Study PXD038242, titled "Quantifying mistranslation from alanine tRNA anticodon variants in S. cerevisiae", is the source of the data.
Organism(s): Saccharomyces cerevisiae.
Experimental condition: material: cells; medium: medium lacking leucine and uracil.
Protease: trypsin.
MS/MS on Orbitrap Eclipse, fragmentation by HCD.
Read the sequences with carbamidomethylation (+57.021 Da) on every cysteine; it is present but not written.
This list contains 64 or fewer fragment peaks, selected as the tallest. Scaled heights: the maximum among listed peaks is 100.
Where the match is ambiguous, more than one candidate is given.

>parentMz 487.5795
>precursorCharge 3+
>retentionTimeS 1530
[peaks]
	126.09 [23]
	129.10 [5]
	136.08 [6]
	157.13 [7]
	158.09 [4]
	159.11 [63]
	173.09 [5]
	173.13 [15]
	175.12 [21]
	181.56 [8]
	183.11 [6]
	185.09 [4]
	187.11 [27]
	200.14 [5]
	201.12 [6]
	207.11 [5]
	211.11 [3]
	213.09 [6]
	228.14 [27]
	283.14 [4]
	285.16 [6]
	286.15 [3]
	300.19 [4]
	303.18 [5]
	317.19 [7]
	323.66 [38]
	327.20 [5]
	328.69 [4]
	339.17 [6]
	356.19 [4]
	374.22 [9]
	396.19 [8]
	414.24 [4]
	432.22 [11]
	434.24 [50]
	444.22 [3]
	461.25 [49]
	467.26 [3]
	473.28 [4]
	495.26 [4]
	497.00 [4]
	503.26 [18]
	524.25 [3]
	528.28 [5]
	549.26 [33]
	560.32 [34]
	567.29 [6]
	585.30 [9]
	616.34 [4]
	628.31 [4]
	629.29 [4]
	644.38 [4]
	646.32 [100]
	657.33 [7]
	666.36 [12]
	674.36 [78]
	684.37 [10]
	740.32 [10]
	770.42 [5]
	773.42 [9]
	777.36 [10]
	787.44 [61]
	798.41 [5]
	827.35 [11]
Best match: ATQGK[+42.0106]GVMPDGTTR
Conf.: very strong
Could also be: none in contention
PTMs: acetylation on K5; Elemental formula: C59H101N19O22S; Monoisotopic mass: 1459.7089 Da; Mass error: +5.3 ppm; Intensity explained: 38%; Bond coverage: 8 of 13; Order taken from the database: A1-T2, Q3-K5, G11-T13
Fragment ions: 175.12 y1+ | 434.24 y4+ | 549.26 y5+ | 646.32 y6+ | 323.66 y6++ | 777.36 y7+ | 173.09 b2+ | 528.28 b5+ | 585.30 b6+ | 684.37 b7+ | 158.09 y1-NH3+ | 628.31 y6-H2O+ | 629.29 y6-NH3+ | 283.14 b3-H2O+ | 567.29 b6-H2O+ | 666.36 b7-H2O+ | 285.16 internal GK[+42.0106]G | 327.20 internal K[+42.0106]GV | 356.19 internal QGK[+42.0106] | 126.09 Imm-K(ac)-NH3